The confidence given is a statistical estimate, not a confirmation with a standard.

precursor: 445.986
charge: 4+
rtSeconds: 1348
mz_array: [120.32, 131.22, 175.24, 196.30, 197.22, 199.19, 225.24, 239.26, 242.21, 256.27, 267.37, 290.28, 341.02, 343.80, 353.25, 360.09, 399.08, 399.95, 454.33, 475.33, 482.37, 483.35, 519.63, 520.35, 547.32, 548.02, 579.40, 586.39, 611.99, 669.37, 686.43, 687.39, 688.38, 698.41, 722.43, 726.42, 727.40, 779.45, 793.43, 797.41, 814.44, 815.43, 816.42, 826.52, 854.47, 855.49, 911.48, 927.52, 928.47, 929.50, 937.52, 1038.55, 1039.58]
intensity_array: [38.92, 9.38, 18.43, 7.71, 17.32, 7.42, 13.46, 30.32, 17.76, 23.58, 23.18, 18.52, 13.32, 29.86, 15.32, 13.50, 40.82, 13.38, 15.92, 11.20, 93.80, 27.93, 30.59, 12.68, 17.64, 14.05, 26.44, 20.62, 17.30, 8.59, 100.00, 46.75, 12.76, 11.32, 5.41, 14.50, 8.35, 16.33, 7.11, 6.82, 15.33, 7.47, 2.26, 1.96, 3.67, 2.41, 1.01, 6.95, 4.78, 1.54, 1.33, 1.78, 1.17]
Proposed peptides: {"VRPEPFQLQPNHYR": 0.99}
Modified residues: none
Calculated mass: 1779.9169 Da
Intensity explained: 63%
Backbone bonds with an ion: 11 of 13
Taxon: Mus musculus
Observed mass: 1779.915 Da
Order not fixed by the main ion series: V1-R2, P10-N11
Fragment ions:
y5	686.43
b4	482.37
y5 isotope	687.39
immonium F	120.32
b2-NH3	239.26
y5^2	343.80
b4 isotope	483.35
b5	579.40
b2	256.27
b5^2	290.28
y1	175.24
a4	454.33
y6	814.44
b3	353.25
b6	726.42
y3	475.33
y5-NH3	669.37
b6 isotope	727.40
y6 isotope	815.43
y7	927.52
y6-NH3	797.41
b12^2	722.43
y7 isotope	928.47
b7	854.47
b7 isotope	855.49

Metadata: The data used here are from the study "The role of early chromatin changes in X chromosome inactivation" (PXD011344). The biological source of the sample is Mus musculus. Conditions of this sample: strain: TX1072 female embryonic stem cell line or derived clone; material: embryonic stem cell nuclear extract; extract: anti-FLAG immunoprecipitation, on-bead digest. The digest was prepared with trypsin. Mass spectrometer: Orbitrap Fusion. Fragmentation method: HCD. Fragment tolerance: 0.5 m/z.